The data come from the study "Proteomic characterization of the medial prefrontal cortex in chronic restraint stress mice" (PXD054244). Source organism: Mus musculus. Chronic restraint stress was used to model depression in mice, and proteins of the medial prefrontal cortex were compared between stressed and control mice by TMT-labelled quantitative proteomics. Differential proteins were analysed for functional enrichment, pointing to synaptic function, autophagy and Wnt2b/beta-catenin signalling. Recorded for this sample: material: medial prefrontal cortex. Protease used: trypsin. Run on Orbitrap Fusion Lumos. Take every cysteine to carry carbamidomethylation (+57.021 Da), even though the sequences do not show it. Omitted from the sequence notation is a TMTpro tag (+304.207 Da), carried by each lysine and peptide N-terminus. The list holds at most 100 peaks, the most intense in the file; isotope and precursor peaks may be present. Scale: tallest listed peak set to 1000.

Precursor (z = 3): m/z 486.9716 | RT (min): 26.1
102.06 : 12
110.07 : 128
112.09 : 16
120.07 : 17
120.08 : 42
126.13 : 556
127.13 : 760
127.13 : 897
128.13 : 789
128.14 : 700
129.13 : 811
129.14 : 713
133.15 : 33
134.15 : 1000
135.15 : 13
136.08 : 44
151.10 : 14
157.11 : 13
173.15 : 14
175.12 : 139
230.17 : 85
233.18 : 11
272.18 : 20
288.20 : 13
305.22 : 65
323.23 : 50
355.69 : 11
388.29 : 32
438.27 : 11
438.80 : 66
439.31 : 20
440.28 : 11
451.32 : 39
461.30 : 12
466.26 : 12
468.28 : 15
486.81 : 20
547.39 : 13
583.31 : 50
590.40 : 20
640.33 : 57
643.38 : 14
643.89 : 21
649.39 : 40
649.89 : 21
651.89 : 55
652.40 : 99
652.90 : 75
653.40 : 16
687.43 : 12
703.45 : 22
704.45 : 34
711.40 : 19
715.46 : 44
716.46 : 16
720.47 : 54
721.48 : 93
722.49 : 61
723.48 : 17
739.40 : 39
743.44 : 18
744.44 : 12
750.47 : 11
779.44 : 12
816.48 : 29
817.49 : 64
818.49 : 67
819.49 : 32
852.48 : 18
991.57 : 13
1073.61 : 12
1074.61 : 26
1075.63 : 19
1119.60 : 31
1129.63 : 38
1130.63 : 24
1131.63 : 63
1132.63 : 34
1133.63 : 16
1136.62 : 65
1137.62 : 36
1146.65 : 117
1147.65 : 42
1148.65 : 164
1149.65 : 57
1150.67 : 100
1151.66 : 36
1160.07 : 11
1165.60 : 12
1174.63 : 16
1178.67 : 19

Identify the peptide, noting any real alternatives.
YDGVIKR
Estimated probability: 98%

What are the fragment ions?
175.12 -> y1, 438.80 -> y5(2+), 468.28 -> b1, 583.31 -> b2, 640.33 -> b3, 739.40 -> b4, 852.48 -> b5, 157.11 -> y1-H2O, 590.40 -> y2-NH3, 440.28 -> a1, 711.40 -> a4, 112.09 -> imm. R-NH3, 136.08 -> imm. Y, 305.22 -> intact tag, 126.13 -> reporter ion, 127.13 -> reporter ion, 127.13 -> reporter ion, 128.13 -> reporter ion, 128.14 -> reporter ion, 129.13 -> reporter ion, 129.14 -> reporter ion, 133.15 -> reporter ion, 134.15 -> reporter ion, 135.15 -> reporter ion, 439.31 -> y5(2+) isotope

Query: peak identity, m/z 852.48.
That's b5 at m/z 852.48, in other words the first 5 residues (YDGVI), charge 1+.

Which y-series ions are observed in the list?
y1 and y5.